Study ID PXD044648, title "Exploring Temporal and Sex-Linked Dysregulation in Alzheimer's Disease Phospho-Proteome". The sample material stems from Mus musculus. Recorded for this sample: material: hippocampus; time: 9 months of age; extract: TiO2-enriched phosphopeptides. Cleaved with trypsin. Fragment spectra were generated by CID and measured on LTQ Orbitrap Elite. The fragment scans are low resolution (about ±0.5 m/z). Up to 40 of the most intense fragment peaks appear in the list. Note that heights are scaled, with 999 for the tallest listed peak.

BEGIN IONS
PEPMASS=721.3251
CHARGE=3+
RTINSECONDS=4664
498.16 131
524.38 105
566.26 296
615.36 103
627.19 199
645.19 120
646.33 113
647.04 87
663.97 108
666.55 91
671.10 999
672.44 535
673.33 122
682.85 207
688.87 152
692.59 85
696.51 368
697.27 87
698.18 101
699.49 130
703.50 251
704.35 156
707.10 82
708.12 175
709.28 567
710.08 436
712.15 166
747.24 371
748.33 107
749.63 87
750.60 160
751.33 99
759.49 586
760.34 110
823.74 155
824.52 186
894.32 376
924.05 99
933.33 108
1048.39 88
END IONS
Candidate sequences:
1) EWSLESSPAQNWT[Phospho]PPQPK: 0.98
Modified residues: phosphorylation on T13; Precursor error: +0.8 ppm; Intensity explained: 35%; Bonds covered: 8 of 17; Protein's organism: Mus musculus
Peak identities: b4-H2O at 498.16, y8++ at 524.38, y5 at 566.26, b5-H2O at 627.19, b5 at 645.19, y11++ at 672.44, precursor-H3PO4+++ at 688.87, y6 at 747.24, y6 isotope at 748.33, y13++ at 759.49, y14++ at 823.74, y16++ at 924.05, y7 at 933.33